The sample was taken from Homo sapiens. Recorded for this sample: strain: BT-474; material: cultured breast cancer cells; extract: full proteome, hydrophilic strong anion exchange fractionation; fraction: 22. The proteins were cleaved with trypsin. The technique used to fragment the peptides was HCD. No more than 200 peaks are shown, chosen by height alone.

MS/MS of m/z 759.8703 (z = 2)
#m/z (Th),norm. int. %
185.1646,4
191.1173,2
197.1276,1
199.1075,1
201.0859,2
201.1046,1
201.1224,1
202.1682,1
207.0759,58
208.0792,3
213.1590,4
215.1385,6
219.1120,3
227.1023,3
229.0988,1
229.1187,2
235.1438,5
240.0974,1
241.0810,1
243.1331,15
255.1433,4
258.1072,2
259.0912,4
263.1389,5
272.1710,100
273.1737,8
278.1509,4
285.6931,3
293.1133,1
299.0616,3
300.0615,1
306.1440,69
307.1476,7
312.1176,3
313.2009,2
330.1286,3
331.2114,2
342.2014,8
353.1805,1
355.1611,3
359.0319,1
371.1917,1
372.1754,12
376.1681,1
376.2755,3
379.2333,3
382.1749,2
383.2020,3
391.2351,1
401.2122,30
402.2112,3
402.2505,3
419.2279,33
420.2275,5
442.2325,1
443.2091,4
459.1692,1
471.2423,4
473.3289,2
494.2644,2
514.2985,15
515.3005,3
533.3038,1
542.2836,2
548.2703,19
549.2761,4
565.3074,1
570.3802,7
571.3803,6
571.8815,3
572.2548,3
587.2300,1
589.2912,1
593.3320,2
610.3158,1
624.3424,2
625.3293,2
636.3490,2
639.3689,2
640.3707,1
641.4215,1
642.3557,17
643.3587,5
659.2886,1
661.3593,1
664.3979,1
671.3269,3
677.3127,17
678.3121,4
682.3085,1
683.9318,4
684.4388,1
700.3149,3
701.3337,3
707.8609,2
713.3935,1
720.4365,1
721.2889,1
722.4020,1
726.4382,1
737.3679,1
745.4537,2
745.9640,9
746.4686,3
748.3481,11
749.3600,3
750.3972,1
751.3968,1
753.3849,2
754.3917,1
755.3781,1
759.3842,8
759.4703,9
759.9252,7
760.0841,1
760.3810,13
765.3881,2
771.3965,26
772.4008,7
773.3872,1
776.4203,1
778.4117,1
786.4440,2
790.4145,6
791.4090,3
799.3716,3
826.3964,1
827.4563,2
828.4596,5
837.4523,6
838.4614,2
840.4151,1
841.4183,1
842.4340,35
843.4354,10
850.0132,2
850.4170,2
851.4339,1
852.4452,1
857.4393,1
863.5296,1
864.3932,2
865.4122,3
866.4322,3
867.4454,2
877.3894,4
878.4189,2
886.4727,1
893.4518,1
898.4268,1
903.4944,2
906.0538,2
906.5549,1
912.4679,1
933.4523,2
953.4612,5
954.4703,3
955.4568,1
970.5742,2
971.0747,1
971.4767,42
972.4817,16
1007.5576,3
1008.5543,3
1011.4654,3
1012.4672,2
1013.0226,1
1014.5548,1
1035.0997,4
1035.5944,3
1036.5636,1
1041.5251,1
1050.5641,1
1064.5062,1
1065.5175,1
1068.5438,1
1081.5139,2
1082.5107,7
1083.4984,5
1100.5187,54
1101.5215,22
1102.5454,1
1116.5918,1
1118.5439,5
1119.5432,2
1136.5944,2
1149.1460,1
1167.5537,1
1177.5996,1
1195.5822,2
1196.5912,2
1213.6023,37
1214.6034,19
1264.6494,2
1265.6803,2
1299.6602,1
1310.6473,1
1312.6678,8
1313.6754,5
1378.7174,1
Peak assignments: 272.1710 is y2, 306.1440 is b2, 207.0759 is b1, 1100.5187 is y9, 971.4767 is y8, 1213.6023 is y10, 842.4340 is y7, 419.2279 is b3, 401.2122 is y3, 771.3965 is y6, 1101.5215 is y9 13C, 548.2703 is b4, 1214.6034 is y10 13C, 677.3127 is b5, 642.3557 is y5, 972.4817 is y8 13C, 243.1331 is int LE, 514.2985 is y4, 372.1754 is int LEE, 748.3481 is b6, 843.4354 is y7 13C, 1312.6678 is y11, 273.1737 is y2 13C, 342.2014 is int VLE, 772.4008 is y6 13C, 307.1476 is b2 13C, 1082.5107 is y9-H2O, 215.1385 is int LE-CO, 953.4612 is y8-H2O, 1083.4984 is y9-NH3, 1313.6754 is y11 13C, 420.2275 is b3 13C, 643.3587 is y5 13C, 259.0912 is int EE, 213.1590 is int VL, 471.2423 is int VLEE, 549.2761 is b4 13C, 255.1433 is y2-NH3, 678.3121 is b5 13C, 278.1509 is a2, 877.3894 is b7, 185.1646 is int VL-CO, 443.2091 is int LEEA, 330.1286 is int EEA, 515.3005 is y4 13C, 208.0792 is b1 13C, 954.4703 is y8-H2O 13C, 227.1023 is int EP, 312.1176 is int EEA-H2O, 383.2020 is y3-H2O, 201.0859 is int EA, 753.3849 is y6-H2O, 624.3424 is y5-H2O, 1196.5912 is y10-H2O 13C, 1195.5822 is y10-H2O, 625.3293 is y5-NH3, 258.1072 is int EQ, 353.1805 is int EQL-H2O, 391.2351 is a3, 754.3917 is y6-H2O 13C, 240.0974 is int EQ-H2O, 241.0810 is int EE-H2O, 371.1917 is int EQL, 459.1692 is int EEAE, 199.1075 is int EP-CO
Peptide call: [Carbamyl]-YVLEEAEQLEPR [high, 99%]
Modified residues: carbamylation on the N-terminus
Formula: C66H103N17O24
Calculated mass: 1517.7362 Da
Precursor mass error: -6.7 ppm
Matched intensity: 74%
From protein: Pre-mRNA-splicing factor 38A (PRPF38A, Q8NAV1)
Order taken from the database: P11-R12